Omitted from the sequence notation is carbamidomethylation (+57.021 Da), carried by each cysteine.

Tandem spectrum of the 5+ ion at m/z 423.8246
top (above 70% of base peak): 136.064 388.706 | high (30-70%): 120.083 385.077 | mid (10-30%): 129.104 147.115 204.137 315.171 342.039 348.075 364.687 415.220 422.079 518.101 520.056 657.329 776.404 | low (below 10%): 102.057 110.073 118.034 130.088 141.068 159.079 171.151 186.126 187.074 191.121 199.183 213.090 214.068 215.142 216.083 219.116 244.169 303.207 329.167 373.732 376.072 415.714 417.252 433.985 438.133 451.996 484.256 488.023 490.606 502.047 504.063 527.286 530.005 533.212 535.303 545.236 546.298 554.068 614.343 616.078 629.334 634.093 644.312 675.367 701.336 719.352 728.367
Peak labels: 102.057 (E immonium) | 110.073 (H immonium) | 129.104 (y1-H2O) | 130.088 (y1-NH3) | 147.115 (y1) | 159.079 (a2) | 187.074 (b2) | 244.169 (y2) | 490.606 (y12^3) | 533.212 (b5) | 614.343 (y10^2)
Peptide call: GEQM[Oxidation]AILEHKPNHQLEPK - 90%
Formula: C91H147N27O29S | Calculated monoisotopic mass: 2114.0579 Da | Bond coverage: 6 of 17 | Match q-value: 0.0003 | Taxon: Carnobacterium maltaromaticum | Order not fixed by the main ion series: G1-E2, Q3-A5, L7-E8, H9-E16

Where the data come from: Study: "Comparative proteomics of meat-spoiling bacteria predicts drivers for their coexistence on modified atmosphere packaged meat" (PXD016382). Proteolytic enzyme: trypsin. Fragmentation was carried out by HCD, with Q Exactive HF-X as the instrument.